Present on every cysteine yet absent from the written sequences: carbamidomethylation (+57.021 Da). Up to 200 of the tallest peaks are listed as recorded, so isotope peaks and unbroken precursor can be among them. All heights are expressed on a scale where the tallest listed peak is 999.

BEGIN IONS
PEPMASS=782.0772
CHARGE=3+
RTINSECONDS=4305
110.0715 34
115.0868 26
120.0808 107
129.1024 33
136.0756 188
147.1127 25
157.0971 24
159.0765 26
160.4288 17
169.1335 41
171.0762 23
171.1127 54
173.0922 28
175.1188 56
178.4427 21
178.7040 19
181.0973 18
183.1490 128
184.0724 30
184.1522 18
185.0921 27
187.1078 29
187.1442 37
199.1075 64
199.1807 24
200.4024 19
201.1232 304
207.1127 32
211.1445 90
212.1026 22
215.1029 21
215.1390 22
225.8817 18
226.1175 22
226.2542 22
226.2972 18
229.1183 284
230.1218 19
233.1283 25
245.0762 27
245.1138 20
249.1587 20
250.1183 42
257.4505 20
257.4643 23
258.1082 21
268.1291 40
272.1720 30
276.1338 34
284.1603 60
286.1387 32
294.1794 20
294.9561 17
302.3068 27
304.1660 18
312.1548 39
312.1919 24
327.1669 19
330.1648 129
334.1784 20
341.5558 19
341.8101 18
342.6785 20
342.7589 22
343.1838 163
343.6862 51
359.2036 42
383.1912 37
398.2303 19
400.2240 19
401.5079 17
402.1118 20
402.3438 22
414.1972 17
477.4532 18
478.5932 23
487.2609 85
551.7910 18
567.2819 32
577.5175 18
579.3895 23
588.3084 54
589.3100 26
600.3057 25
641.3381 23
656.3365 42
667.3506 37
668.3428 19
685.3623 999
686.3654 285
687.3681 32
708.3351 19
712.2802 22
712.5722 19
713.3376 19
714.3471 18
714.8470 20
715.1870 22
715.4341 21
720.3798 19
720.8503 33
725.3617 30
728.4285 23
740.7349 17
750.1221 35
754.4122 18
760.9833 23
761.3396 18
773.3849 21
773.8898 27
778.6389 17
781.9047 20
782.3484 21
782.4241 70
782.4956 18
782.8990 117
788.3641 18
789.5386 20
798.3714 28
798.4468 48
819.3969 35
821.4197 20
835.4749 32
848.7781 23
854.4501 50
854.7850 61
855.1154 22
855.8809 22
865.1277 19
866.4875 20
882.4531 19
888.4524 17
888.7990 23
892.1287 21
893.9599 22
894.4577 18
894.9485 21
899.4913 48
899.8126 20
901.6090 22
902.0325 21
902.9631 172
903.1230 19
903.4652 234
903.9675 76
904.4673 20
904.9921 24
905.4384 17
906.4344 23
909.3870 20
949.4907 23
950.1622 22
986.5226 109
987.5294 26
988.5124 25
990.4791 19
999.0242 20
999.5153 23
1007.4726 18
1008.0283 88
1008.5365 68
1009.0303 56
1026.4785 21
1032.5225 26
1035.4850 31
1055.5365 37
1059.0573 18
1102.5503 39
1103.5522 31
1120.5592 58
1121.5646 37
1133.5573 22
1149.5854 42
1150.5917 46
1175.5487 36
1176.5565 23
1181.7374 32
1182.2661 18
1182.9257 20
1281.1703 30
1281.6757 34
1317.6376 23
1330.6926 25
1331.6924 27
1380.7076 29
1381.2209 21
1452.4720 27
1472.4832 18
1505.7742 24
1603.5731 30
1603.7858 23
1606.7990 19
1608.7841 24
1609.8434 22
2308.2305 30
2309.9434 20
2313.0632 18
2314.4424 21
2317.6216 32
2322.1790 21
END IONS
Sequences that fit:
  DLTPLPTTNK[+114.0429]YSTIPTGASPR [confident]
Modified residues: a diglycine remnant of ubiquitin on K10 | Elemental formula: C102H166N28O35 | Theoretical neutral mass: 2343.2070 Da | Precursor error: +1.2 ppm | Intensity explained: 56% | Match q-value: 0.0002 | From protein: Voltage-gated potassium channel (A0A0F7SYM4) | Location: 471-491 | Order not fixed by the main ion series: D1-L2, P4-L5, P6-T7, N9-K10, G17-A18
Assigned peaks:
Imm-Y	136.0756
int. SP-CO	157.0971
int. TG	159.0765
int. TP-CO	171.1127
y1	175.1188
int. TP-H2O	181.0973
int. PL-CO	183.1490
int. PL-CO+i	184.1522
int. SP	185.0921
int. LT-CO	187.1442
int. TP	199.1075
a2	201.1232
y4-NH3^2	207.1127
int. PL	211.1445
int. LT	215.1390
b2	229.1183
b2+i	230.1218
y2	272.1720
int. LTP-H2O	294.1794
b3-H2O	312.1548
int. LTP	312.1919
int. PTGA	327.1669
b3	330.1648
y7-H2O^2	334.1784
y7^2	343.1838
y7^2+i	343.6862
y3	359.2036
int. PTTN	414.1972
y5	487.2609
y6	588.3084
y6+i	589.3100
int. PTTNK[+114.0429]	656.3365
y7-H2O	667.3506
y7-NH3	668.3428
y7	685.3623
y7+i	686.3654
y7+2i	687.3681
b12-NH3^2	714.8470
b13^2	773.8898
y8	798.4468
int. PTTNK[+114.0429]Y	819.3969
b14-H2O^2	821.4197
y16-H2O^2	893.9599
y16-H2O^2+i	894.4577
y9	899.4913
y16^2	902.9631
y16^2+i	903.4652
y16^2+2i	903.9675
y16^2+3i	904.4673
y10	986.5226
y10+i	987.5294
y18-H2O^2	999.0242
y18^2	1008.0283
y18^2+i	1008.5365
y18^2+2i	1009.0303
y11	1149.5854
y11+i	1150.5917
y13	1505.7742
y14	1606.7990

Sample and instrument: The sample comes from Phaffia rhodozyma. Digestion enzyme: trypsin. Fragment spectra were generated by HCD and measured on Q Exactive HF-X.